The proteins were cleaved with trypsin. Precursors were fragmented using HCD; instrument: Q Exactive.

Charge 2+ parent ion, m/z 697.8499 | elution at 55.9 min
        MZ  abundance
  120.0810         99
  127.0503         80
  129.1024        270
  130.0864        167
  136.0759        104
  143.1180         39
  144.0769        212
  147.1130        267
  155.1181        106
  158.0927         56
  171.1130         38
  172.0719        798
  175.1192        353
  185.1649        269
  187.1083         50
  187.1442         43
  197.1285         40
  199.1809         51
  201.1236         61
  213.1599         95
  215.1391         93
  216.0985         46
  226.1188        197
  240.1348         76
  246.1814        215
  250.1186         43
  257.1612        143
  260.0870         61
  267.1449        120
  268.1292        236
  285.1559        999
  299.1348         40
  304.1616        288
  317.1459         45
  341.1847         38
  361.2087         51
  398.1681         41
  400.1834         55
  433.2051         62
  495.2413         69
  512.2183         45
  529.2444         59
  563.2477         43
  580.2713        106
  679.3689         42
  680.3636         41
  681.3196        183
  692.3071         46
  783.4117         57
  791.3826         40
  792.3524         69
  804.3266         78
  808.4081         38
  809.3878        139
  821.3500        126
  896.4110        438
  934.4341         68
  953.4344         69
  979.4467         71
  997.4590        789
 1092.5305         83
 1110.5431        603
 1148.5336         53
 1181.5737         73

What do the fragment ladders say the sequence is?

With m/z 697.8499 and charge 2+, the precursor has a neutral mass of 1393.685 Da.

y fragments, read from the C-terminus, starting with one water and one proton (19.018):
y1 175.1192: +156.1014 = R
y2 304.1616: +129.0424 = E
y3 433.2051: +129.0435 = E
y4 580.2713: +147.0662 = F
y5 681.3196: +101.0483 = T
y7 896.4110: +215.0914 = a mass that would fit N + T, or Q + S
y8 997.4590: +101.0480 = T
y9 1110.5431: +113.0841 = L/I
Remaining mass between the last y ion and MH+: 284.15 = a mass that would fit Q + R

Starting from a proton (1.007), the b series reads from the N-terminus:
b2 172.0719: +171.0646 = a mass that would fit G + N
b3 285.1559: +113.0840 = L/I

Putting the steps together: [171.0646 Da]LLT[215.0914 Da]TFEER. This is not a full sequence. Any L could be I.

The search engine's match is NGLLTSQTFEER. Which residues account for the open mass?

171.0646 = NG (calculated 171.064)
215.0914 = SQ (calculated 215.091)
Calculated mass 1393.684 Da; observed 1393.685 Da.

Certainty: near certain, 99%
Assigned peaks: 120.0810 [immonium F]; 143.1180 [internal GL-CO]; 144.0769 [a2]; 158.0927 [y1-NH3]; 171.1130 [internal GL]; 172.0719 [b2]; 175.1192 [y1]; 187.1442 [internal LT-CO]; 197.1285 [internal LT-H2O]; 215.1391 [internal LT]; 216.0985 [internal SQ]; 257.1612 [a3]; 267.1449 [b3-H2O]; 268.1292 [b3-NH3]; 285.1559 [b3]; 299.1348 [internal TSQ-H2O]; 304.1616 [y2]; 317.1459 [internal TSQ]; 433.2051 [y3]; 563.2477 [y4-NH3]; 580.2713 [y4]; 681.3196 [y5]; 792.3524 [y6-NH3]; 896.4110 [y7]; 979.4467 [y8-H2O]; 997.4590 [y8]; 1092.5305 [y9-H2O]; 1110.5431 [y9]